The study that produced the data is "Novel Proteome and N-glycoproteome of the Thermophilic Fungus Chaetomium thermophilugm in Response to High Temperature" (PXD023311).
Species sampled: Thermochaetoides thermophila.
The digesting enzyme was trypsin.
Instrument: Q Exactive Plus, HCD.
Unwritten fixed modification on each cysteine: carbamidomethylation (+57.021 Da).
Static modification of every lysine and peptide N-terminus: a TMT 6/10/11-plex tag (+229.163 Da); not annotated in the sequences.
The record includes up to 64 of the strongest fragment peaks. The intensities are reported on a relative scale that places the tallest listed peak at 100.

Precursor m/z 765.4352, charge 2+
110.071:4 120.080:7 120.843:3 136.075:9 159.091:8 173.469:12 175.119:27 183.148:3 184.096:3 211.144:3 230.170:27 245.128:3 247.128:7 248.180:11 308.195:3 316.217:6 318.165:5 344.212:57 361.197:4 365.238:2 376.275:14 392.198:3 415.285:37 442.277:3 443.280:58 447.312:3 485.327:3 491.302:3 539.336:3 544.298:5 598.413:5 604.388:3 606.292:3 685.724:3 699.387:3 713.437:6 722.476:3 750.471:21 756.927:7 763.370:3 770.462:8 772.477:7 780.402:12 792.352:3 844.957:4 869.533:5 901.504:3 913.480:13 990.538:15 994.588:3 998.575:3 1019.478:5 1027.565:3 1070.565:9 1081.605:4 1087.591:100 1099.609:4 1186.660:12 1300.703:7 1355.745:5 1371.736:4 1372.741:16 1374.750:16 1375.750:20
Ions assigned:
- y1, 175.119
- y6, 780.402
- y8, 990.538
- y9, 1087.591
- y9++, 544.298
- y10, 1186.660
- b1, 344.212
- b2, 443.280
- b5, 750.471
- b7, 994.588
- b10, 1355.745
- y6-NH3, 763.370
- y9-NH3, 1070.565
- a1, 316.217
- a2, 415.285
- a5, 722.476
- p-NH3++, 756.927
- int PL-CO, 183.148
- int PL, 211.144
- int PF, 245.128
- int PPL, 308.195
- int PFF, 392.198
- int PFFVD, 606.292
- int PPLPFF, 699.387
- immonium F, 120.080
- cleaved tag, 230.170
Peptide: NVPPLPFFVDR
Posterior probability: 99%
Other possibilities: none close
Modifications: only the fixed ones
Chemical formula: C71[13C]4H113N16[15N]O17
Error: -3.0 ppm
Source protein: Large ribosomal subunit protein mL49 (CTHT_0020060, G0S384)
Protein positions: 95-105
Taxon: Chaetomium thermophilum
Neutral mass: 1528.856 Da
Order taken from the database: P4-L5, P6-F7, F8-D10